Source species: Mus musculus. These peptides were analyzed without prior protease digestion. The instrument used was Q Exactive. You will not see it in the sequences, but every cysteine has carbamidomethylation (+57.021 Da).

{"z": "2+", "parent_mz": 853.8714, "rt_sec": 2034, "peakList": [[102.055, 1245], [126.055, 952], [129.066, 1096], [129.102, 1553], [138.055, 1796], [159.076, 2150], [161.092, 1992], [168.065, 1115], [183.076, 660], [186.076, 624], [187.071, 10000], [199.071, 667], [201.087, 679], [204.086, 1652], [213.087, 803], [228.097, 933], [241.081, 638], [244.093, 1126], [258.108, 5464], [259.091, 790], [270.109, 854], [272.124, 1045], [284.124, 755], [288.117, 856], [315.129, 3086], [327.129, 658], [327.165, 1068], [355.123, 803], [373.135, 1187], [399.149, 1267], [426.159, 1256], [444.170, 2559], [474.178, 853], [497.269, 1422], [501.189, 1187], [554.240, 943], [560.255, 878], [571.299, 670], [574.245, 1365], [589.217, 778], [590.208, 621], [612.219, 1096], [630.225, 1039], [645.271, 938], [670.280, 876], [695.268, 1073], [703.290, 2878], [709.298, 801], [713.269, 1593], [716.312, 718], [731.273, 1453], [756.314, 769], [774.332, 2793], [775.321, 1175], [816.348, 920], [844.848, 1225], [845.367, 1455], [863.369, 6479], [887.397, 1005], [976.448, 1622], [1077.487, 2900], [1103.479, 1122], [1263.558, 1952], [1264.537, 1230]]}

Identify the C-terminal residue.
Alanine, A.

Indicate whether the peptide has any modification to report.
No, none.

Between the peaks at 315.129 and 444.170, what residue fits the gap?
The spacing of 129.041 matches glutamate (E), whose residue mass is 129.043.

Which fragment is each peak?
mz,ion
161.092,y2
863.369,y9
976.448,y10
1077.487,y11
1263.558,y13
187.071,b2
258.108,b3
315.129,b4
444.170,b5
501.189,b6
630.225,b7
731.273,b8
709.298,b15^2
272.124,y3-H2O
716.312,y15-H2O^2
426.159,b5-H2O
612.219,b7-H2O
713.269,b8-H2O
159.076,a2
844.848,precursor-H2O^2
845.367,precursor-NH3^2
129.066,int(AG)
183.076,int(EA-H2O)
201.087,int(EA)
241.081,int(EE-H2O)
244.093,int(GEG)
259.091,int(EE)
288.117,int(GET)
373.135,int(GEGE)
102.055,imm(E)

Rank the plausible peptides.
{"DAAGEGETLGKDGSEEAA": "99%"}